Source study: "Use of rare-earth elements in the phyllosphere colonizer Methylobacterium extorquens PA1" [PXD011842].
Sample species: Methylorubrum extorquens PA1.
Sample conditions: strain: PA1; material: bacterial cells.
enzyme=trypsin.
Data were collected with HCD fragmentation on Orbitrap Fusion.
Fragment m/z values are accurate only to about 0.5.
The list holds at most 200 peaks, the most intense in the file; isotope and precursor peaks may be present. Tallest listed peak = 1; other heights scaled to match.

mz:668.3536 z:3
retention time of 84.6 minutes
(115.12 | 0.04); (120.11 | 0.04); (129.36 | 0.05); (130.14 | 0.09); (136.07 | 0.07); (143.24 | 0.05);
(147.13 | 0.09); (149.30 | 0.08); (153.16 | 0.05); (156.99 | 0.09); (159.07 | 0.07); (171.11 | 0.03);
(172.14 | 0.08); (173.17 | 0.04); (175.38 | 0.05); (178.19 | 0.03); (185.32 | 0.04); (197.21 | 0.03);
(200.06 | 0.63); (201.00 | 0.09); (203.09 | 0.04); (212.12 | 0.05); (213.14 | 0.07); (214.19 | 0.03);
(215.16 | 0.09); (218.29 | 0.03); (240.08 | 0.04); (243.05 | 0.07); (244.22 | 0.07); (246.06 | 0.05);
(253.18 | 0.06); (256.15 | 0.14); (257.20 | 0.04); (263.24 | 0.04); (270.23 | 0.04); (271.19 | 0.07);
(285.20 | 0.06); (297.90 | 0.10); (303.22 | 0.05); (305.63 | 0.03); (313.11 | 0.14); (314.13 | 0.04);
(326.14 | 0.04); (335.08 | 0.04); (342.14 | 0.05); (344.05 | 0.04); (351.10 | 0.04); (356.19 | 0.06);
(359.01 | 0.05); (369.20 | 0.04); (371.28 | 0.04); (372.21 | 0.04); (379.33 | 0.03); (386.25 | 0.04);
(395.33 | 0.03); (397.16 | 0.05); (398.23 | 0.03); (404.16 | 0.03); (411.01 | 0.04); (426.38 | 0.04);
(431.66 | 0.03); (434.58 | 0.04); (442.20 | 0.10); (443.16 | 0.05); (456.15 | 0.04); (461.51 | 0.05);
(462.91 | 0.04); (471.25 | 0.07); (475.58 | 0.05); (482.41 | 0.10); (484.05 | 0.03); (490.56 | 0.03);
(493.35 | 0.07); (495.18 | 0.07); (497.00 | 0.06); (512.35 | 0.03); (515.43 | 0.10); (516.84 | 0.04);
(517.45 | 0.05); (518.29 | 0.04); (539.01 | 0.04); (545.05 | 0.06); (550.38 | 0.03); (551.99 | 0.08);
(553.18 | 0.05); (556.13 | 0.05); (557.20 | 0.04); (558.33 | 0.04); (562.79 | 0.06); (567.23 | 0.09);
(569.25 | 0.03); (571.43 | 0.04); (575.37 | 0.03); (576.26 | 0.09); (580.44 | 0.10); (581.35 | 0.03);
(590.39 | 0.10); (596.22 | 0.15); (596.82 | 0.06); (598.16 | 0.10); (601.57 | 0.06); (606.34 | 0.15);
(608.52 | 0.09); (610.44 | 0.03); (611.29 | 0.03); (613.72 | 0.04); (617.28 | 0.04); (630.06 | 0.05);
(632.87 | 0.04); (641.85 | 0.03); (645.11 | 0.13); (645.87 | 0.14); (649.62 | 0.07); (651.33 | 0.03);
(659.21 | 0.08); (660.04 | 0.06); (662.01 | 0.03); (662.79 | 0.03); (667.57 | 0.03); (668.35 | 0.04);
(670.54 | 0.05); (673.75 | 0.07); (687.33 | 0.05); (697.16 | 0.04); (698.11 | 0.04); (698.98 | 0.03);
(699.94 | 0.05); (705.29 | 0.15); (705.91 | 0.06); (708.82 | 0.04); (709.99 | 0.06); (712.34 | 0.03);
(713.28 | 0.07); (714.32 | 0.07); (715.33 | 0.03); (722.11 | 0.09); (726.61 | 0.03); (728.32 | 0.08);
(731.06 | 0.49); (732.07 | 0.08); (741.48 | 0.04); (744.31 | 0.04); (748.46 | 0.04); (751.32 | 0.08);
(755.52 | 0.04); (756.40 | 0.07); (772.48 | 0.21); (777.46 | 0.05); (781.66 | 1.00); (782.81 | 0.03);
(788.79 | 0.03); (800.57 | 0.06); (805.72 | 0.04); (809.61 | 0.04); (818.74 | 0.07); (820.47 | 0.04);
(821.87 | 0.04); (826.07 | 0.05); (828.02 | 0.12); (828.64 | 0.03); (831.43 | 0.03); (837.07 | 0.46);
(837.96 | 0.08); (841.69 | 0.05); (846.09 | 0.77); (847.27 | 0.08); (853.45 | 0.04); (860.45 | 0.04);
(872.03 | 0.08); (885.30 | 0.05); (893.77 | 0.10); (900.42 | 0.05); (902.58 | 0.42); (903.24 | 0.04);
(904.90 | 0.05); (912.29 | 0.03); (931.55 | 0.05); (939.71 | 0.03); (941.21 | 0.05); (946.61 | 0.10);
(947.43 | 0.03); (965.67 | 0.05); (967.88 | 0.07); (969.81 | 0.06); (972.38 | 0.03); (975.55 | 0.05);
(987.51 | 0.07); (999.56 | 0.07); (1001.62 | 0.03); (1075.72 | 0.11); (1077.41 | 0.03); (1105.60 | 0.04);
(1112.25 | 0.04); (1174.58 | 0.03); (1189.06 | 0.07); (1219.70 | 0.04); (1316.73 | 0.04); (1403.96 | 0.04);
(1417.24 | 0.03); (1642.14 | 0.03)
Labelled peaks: y1-17 = 130.14; y1 = 147.13; b3(2+) = 156.99; immonium W = 159.07; b2 = 200.06; y2 = 246.06; y3 = 303.22; b3 = 313.11; b4 = 442.20; y5 = 576.26; y11(2+) = 645.11; y6-18 = 687.33; y6 = 705.29; y14(2+) = 731.06; y15-18(2+) = 772.48; y15(2+) = 781.66; y16-18(2+) = 837.07; y16(2+) = 846.09; y17(2+) = 902.58; y8 = 946.61; y8 iso1 = 947.43; y9 = 1075.72
Proposed peptides:
* (carb)-GVIETGGGTIEKIESWGVK (fairly confident)
Modifications: carbamylation on the N-terminus; Calculated mass: 2002.0371 Da; Precursor mass error: +0.9 ppm; Intensity explained: 36%; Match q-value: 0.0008; Source protein: Small ribosomal subunit protein bS6 (rpsF, A9W8G4)